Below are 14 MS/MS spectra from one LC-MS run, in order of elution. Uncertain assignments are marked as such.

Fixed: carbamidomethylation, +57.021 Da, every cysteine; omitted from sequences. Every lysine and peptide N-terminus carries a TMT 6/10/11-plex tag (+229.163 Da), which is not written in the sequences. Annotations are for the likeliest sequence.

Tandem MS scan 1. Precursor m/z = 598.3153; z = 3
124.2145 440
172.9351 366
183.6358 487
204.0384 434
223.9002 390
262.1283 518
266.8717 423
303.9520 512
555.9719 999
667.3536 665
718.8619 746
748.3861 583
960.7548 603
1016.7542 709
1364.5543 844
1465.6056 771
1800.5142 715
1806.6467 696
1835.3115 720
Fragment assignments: none
Shortlist: unassigned
Measured neutral mass: 1791.924 Da

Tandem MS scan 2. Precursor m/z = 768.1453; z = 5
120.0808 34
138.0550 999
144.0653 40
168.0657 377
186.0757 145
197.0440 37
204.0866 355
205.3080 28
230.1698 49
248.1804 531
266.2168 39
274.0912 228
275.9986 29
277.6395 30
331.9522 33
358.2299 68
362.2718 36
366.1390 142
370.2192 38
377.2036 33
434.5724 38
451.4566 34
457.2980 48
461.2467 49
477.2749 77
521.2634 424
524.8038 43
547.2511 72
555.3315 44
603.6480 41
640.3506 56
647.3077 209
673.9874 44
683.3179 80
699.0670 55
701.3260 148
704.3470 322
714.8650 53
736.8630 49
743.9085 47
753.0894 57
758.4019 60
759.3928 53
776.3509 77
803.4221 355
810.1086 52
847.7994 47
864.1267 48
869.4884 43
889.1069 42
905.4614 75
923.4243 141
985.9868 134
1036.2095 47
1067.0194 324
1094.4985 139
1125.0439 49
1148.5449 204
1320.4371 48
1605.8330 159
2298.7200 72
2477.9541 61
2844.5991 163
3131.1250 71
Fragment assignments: none
Shortlist: unknown
Measured neutral mass: 3835.690 Da

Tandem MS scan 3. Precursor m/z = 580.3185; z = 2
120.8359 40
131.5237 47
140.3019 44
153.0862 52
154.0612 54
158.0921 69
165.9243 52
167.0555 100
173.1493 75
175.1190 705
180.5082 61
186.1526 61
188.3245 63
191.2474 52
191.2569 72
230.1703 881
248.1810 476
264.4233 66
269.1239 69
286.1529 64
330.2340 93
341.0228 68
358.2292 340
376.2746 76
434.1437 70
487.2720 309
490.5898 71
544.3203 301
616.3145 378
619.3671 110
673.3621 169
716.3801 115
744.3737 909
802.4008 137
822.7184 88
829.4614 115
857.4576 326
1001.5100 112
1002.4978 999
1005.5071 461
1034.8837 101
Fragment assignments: y(1) = 175.1190; y(4) = 544.3203; y(5) = 673.3621; y(6) = 802.4008; b(1) = 358.2292; b(2) = 487.2720; b(3) = 616.3145; b(4) = 744.3737; b(5) = 857.4576; y(1)-17 = 158.0921; y(2)-17 = 286.1529; a(1) = 330.2340; a(4) = 716.3801; a(5) = 829.4614; cleaved tag = 230.1703
Shortlist:
* QEEQLQR | 95%
Mass error: +2.5 ppm | Protein's organism: Homo sapiens | Measured neutral mass: 1158.622 Da | Residues whose order the peaks leave open: none

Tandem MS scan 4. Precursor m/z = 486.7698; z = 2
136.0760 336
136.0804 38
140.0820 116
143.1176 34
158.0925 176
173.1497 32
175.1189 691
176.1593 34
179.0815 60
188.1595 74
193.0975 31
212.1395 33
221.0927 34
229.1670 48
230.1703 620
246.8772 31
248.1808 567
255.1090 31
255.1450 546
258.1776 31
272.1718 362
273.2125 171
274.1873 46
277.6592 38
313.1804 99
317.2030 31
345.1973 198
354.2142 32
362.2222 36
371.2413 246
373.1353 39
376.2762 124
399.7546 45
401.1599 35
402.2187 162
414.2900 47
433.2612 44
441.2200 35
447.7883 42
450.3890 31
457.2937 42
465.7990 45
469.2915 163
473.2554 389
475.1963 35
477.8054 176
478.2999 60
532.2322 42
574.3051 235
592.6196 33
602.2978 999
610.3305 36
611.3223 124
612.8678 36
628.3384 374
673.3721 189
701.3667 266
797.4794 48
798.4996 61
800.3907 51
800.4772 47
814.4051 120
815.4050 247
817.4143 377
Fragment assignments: y(1) = 175.1189; y(2) = 272.1718; y(3) = 371.2413; y(6) = 628.3384; b(1) = 345.1973; b(4) = 602.2978; b(5) = 701.3667; y(1)-17 = 158.0925; y(2)-17 = 255.1450; y(3)-17 = 354.2142; y(6)-18 = 610.3305; a(1) = 317.2030; a(4) = 574.3051; a(5) = 673.3721; cleaved tag = 230.1703
Shortlist:
* DEAGVPR | 30%
Measured neutral mass: 971.525 Da

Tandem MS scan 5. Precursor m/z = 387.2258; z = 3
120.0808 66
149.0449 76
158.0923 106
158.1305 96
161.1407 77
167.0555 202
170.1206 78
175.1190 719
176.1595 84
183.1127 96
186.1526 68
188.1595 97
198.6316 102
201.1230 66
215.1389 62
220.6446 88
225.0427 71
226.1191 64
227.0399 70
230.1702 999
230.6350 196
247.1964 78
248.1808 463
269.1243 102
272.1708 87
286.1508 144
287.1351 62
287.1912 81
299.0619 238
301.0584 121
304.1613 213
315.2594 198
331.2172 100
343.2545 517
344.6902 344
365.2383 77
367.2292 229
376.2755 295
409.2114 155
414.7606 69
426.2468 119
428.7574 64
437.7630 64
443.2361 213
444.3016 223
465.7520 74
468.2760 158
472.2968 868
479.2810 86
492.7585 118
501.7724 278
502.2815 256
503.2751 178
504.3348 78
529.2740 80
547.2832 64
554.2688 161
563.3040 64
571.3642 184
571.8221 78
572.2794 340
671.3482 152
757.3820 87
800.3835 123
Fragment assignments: y(1) = 175.1190; y(2) = 304.1613; y(3)^2 = 230.6350; y(5)^2 = 344.6902; y(6)^2 = 409.2114; b(1) = 343.2545; b(2) = 472.2968; b(3) = 571.3642; b(5)^2 = 428.7574; y(1)-17 = 158.0923; y(2)-18 = 286.1508; y(2)-17 = 287.1351; y(3)-17 = 443.2361; y(4)-17 = 572.2794; y(5)-17 = 671.3482; y(6)-17 = 800.3835; a(1) = 315.2594; a(2) = 444.3016; cleaved tag = 230.1702
Shortlist:
* LEVERER | 95%
Mass error: -0.3 ppm | Protein's organism: Homo sapiens | Measured neutral mass: 1158.656 Da | Residues whose order the peaks leave open: none

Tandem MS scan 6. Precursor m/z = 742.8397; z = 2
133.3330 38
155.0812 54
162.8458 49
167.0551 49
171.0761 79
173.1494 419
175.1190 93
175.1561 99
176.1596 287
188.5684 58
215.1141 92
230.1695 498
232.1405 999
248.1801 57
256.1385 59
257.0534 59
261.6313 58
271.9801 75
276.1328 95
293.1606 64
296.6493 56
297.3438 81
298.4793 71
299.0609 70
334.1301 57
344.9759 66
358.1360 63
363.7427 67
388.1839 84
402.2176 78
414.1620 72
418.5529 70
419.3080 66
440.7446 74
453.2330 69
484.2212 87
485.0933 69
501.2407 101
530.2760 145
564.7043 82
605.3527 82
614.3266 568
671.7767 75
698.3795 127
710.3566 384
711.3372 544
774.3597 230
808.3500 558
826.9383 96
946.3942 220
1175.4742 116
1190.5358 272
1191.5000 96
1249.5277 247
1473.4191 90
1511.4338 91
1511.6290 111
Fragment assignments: none
Shortlist: no reliable match
Measured neutral mass: 1483.665 Da

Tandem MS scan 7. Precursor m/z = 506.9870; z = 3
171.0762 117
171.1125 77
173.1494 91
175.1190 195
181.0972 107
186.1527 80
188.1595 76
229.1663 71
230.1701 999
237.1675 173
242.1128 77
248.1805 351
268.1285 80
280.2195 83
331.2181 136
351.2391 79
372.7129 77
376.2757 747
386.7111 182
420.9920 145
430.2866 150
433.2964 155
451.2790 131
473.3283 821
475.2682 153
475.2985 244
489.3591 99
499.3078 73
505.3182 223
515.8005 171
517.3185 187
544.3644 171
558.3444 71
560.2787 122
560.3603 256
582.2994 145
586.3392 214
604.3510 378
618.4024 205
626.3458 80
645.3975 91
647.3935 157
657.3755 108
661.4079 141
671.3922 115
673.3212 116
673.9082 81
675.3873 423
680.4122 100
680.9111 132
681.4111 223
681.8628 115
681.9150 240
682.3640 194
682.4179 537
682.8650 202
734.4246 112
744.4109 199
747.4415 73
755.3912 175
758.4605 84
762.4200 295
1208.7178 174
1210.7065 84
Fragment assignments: y(1) = 376.2757; y(2) = 489.3591; y(3) = 618.4024; y(4) = 747.4415; b(2)^2 = 351.2391; b(4)^2 = 451.2790; b(5)^2 = 515.8005; cleaved tag = 230.1701
Shortlist:
* KNAEELK | 80%
Measured neutral mass: 1517.939 Da

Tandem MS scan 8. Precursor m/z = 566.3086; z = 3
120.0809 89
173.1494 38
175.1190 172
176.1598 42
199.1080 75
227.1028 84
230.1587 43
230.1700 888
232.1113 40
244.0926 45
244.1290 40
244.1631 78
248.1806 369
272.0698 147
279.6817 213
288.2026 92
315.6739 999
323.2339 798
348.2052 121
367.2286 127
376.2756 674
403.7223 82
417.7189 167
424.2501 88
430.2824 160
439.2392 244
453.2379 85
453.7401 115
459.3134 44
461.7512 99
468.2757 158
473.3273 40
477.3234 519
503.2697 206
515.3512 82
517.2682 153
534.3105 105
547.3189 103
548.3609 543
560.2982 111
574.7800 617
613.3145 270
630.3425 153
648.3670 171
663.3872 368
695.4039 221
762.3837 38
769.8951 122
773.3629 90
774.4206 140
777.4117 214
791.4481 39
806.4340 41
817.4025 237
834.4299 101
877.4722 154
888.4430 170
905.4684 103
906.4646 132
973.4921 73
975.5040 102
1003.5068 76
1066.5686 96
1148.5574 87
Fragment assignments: none
Shortlist: no confident match
Measured neutral mass: 1695.904 Da

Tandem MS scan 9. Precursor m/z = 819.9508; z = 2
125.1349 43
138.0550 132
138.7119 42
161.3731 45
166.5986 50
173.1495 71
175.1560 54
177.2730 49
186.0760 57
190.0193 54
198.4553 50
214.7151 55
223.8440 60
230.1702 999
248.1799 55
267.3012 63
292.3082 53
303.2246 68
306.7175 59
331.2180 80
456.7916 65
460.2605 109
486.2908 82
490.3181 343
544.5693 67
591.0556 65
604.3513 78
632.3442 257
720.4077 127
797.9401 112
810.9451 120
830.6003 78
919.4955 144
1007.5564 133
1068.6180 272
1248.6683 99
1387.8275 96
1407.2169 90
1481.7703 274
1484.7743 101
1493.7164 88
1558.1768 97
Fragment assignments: y(2) = 490.3181; y(4) = 720.4077; y(7) = 1007.5564; b(1) = 331.2180; b(2) = 460.2605; b(4) = 632.3442; b(7) = 919.4955; a(1) = 303.2246; a(4) = 604.3513; precursor-18^2 = 810.9451; cleaved tag = 230.1702
Shortlist:
* TETASTVTENK | 70%
Measured neutral mass: 1637.887 Da

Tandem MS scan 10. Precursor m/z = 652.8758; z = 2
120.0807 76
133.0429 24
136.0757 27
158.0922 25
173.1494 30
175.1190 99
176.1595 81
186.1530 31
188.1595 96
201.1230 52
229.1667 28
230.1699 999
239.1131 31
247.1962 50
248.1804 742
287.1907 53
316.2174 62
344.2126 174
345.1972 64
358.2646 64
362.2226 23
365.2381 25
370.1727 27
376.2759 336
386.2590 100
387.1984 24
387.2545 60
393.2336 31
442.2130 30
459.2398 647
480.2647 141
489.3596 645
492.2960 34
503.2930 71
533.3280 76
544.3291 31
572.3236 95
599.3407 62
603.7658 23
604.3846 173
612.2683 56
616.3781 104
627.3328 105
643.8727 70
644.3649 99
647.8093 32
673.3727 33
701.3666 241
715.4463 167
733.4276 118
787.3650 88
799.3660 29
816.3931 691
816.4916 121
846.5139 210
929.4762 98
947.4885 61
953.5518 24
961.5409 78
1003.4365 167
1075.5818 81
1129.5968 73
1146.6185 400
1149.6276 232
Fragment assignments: y(1) = 376.2759; y(3) = 604.3846; y(4) = 733.4276; y(5) = 846.5139; b(1) = 345.1972; b(2) = 459.2398; b(3) = 572.3236; b(4) = 701.3666; b(6) = 929.4762; y(1)-18 = 358.2646; b(2)-17 = 442.2130; a(3) = 544.3291; a(4) = 673.3727; precursor-18^2 = 643.8727; precursor-17^2 = 644.3649; cleaved tag = 230.1699
Shortlist:
* DNLEEVK | 55%
Measured neutral mass: 1303.737 Da

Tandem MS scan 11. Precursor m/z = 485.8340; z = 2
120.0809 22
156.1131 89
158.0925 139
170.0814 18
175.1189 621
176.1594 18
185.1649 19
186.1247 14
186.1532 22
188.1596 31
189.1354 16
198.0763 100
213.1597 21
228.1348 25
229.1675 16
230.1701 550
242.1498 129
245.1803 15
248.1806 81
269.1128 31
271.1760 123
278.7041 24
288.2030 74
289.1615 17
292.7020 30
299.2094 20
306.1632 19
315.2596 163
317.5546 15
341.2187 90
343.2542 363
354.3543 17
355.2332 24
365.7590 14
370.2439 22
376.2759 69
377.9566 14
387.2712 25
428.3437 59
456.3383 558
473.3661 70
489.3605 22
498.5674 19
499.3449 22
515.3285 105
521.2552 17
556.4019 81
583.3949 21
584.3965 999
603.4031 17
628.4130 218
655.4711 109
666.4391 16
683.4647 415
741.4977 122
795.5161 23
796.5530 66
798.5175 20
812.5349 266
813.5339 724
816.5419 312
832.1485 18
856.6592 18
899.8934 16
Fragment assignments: y(1) = 175.1189; y(2) = 288.2030; y(3) = 387.2712; y(5) = 515.3285; y(6) = 628.4130; b(1) = 343.2542; b(2) = 456.3383; b(4) = 584.3965; b(5) = 683.4647; b(6) = 796.5530; y(1)-17 = 158.0925; y(2)-17 = 271.1760; y(3)-17 = 370.2439; a(1) = 315.2596; a(2) = 428.3437; a(4) = 556.4019; a(5) = 655.4711; VL-28 internal = 185.1649; VL internal = 213.1597; AGV internal = 228.1348; LAG internal = 242.1498; LAGV internal = 341.2187; cleaved tag = 230.1701
Shortlist:
* LLAGVLR | 25%
* LIAGVIR | 25%
Mass alone cannot separate the I and L versions.
Measured neutral mass: 969.653 Da

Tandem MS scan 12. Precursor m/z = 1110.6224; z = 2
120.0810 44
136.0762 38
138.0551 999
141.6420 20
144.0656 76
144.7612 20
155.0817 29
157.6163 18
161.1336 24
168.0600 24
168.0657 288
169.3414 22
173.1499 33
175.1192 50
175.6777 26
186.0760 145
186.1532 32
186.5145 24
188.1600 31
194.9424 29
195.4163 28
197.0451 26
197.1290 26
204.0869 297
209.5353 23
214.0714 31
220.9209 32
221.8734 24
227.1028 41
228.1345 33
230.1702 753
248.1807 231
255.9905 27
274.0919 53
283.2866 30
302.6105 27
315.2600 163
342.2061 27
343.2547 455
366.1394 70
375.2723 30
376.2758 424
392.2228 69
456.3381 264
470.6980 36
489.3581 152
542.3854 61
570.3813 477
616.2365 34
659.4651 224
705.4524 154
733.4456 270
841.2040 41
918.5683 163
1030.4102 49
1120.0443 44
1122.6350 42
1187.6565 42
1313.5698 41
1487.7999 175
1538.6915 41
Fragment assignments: y(1) = 376.2758; y(2) = 489.3581; y(4) = 659.4651; y(6) = 918.5683; y(11) = 1487.7999; b(1) = 343.2547; b(2) = 456.3381; b(3) = 570.3813; b(4) = 733.4456; b(8) = 1187.6565; a(1) = 315.2600; a(3) = 542.3854; a(4) = 705.4524; PE internal = 227.1028; LN internal = 228.1345; immonium Y = 136.0762; cleaved tag = 230.1702
Shortlist:
* LLNYPEEVDCVGLIK | 95%
Mass error: +1.1 ppm | Protein's organism: Homo sapiens | Measured neutral mass: 2219.230 Da | Residues whose order the peaks leave open: P5-V8, C10-V11, G12-L13

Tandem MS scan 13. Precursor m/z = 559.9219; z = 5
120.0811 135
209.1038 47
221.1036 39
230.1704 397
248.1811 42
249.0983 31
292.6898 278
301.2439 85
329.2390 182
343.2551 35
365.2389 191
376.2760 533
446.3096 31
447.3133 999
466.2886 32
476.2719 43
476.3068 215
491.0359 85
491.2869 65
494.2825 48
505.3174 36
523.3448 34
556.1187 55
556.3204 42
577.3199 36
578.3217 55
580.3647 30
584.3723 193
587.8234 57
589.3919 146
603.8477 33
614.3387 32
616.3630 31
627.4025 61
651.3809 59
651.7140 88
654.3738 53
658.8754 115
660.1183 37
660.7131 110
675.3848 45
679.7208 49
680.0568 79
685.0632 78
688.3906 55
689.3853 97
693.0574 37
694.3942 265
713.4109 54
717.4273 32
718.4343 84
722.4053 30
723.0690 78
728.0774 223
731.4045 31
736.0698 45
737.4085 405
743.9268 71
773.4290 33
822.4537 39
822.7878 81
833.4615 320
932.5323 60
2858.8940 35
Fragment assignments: none
Shortlist: no peptide assigned
Measured neutral mass: 2794.573 Da

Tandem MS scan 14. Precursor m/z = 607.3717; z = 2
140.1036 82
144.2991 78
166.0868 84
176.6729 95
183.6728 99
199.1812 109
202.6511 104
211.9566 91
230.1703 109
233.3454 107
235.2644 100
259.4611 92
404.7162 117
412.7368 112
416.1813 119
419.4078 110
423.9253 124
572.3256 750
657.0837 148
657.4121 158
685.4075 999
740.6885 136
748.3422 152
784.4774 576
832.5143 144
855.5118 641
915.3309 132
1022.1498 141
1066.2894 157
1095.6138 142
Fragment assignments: none
Shortlist: unidentified
Measured neutral mass: 1212.729 Da

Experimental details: Sample organism: Homo sapiens. Recorded for this sample: material: lung tissue; clinical group: never-smoker lung adenocarcinoma without EGFR or ALK alteration; extract: tryptic peptides, high-pH reversed-phase fraction, global proteome; fraction: 23. Peptides were produced with trypsin as the protease. The measurements used Q Exactive as the mass spectrometer and HCD for fragmentation.